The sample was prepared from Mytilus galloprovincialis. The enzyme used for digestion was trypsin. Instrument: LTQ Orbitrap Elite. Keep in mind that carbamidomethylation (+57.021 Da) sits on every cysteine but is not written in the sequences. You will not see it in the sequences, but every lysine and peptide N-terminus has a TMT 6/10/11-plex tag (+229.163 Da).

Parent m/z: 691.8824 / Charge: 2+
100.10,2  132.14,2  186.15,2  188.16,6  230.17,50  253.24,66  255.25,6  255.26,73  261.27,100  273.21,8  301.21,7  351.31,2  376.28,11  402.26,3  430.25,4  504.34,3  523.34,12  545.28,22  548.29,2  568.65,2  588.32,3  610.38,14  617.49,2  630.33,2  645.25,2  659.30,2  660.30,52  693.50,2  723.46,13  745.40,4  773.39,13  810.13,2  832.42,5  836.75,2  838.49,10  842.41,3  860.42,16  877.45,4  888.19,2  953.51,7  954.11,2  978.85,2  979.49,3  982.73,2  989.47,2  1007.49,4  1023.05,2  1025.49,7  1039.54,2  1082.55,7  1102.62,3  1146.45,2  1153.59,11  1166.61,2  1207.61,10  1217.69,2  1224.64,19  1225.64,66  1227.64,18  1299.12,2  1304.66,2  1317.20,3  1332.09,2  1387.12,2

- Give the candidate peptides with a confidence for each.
  AEDDLSFK
Reliability: secure

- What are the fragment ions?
  660.30,b4
230.17,whole tag
545.28,b3
860.42,b6
610.38,y3
773.39,b5
723.46,y4
523.34,y2
376.28,y1
838.49,y5
273.21,a1
301.21,b1
953.51,y6
1082.55,y7
832.42,a6
1007.49,b7
430.25,b2
745.40,a5
842.41,b6-H2O
402.26,a2
979.49,a7

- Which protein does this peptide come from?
  Uncharacterized protein (MGAL_10B078685, A0A8B6CQW2), residues 71 to 78.

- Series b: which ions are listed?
  b1, b2, b3, b4, b5, b6 and b7.

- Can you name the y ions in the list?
  y1, y2, y3, y4, y5, y6 and y7.